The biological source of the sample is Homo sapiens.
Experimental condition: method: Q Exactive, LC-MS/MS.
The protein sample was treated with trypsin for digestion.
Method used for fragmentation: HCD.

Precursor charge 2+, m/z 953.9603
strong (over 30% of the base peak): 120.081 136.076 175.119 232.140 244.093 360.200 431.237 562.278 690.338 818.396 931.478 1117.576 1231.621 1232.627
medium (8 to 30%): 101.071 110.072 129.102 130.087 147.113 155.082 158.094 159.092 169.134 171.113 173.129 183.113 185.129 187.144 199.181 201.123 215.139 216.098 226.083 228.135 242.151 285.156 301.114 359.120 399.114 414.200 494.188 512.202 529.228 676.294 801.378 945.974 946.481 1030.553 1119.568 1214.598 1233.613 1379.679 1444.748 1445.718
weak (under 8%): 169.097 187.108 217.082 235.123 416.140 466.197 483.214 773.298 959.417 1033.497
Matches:
- LGNEDFNSVIQQMAQGR (99%)
Modifications: none
Matched intensity: 66%
Bond coverage: 15 of 16
Source protein: InaD-like protein (PATJ, Q8NI35)
Protein positions: 114-130
Species: Homo sapiens
Neutral mass: 1905.906 Da
Order not fixed by the main ion series: L1-G2
Ions assigned: 101.071 (immonium Q); 120.081 (immonium F); 158.094 (y1-17); 169.097 (int(SV-18)); 171.113 (b2); 175.119 (y1); 187.108 (int(SV)); 216.098 (int(NE-28)); 226.083 (int(NE-18)); 232.140 (y2); 242.151 (int(IQ)); 244.093 (int(NE)); 285.156 (b3); 301.114 (int(GNE)); 359.120 (int(NED)); 360.200 (y3); 414.200 (b4); 416.140 (int(GNED)); 431.237 (y4); 512.202 (b5-17); 529.228 (b5); 562.278 (y5); 676.294 (b6); 690.338 (y6); 818.396 (y7); 931.478 (y8); 959.417 (b9-17); 1030.553 (y9); 1117.576 (y10); 1214.598 (y11-17); 1231.621 (y11); 1232.627 (y11+i)